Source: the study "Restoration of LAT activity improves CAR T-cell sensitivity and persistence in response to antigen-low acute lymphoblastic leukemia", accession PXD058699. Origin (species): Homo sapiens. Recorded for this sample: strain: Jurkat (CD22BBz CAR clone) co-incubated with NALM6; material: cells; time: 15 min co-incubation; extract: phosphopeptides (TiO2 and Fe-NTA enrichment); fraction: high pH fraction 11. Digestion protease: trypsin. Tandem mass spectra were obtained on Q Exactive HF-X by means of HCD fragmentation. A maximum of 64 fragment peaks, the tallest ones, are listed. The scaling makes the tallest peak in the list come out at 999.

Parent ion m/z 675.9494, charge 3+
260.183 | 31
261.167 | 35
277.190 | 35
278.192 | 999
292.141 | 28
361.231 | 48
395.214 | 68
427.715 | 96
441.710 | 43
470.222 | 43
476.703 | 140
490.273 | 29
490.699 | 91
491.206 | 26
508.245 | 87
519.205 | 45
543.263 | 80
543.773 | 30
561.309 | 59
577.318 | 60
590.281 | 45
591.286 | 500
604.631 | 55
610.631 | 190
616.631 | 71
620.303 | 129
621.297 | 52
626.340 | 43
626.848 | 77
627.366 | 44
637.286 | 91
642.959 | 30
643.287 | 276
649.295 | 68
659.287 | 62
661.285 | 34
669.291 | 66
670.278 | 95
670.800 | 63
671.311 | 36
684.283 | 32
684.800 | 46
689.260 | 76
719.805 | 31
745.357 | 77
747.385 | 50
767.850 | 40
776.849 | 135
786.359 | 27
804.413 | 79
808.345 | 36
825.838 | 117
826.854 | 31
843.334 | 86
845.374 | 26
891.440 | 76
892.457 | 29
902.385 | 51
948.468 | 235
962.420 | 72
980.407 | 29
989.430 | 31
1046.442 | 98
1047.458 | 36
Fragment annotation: 260.183 [y2-H2O+]; 261.167 [y2-NH3+]; 278.192 [y2+]; 292.141 [internal PGH]; 361.231 [y3-H3PO4+]; 441.710 [b8-H3PO4++]; 470.222 [b9-H3PO4++]; 490.273 [y4-H3PO4+]; 490.699 [b8++]; 508.245 [b4+]; 519.205 [b9++]; 543.263 [y10-H3PO4++]; 561.309 [y5-H3PO4+]; 591.286 [b5-H3PO4+]; 620.303 [y12-H3PO4++]; 643.287 [parent-H3PO4+++]; 659.287 [y5+]; 669.291 [y12++]; 670.278 [parent-NH3+++]; 670.800 [b13-H3PO4++]; 684.283 [b12++]; 689.260 [b5+]; 719.805 [b13++]; 745.357 [b7-H3PO4+]; 747.385 [y6-H3PO4+]; 804.413 [y7-H3PO4+]; 825.838 [b15-H3PO4++]; 843.334 [b7+]; 845.374 [y6+]; 891.440 [y8-H3PO4+]; 902.385 [y7+]; 948.468 [y9-H3PO4+]; 980.407 [b8+]; 989.430 [y8+]; 1046.442 [y9+]
Possible sequences:
1) TER(+6.02)DT(+79.97)PGHGSGWAET(+79.97)PR(+6.02), confident
Mass error: +4.1 ppm
Matched intensity: 69%
Protein: Splicing factor 3B subunit 1 (SF3B1, O75533)
Organism: Homo sapiens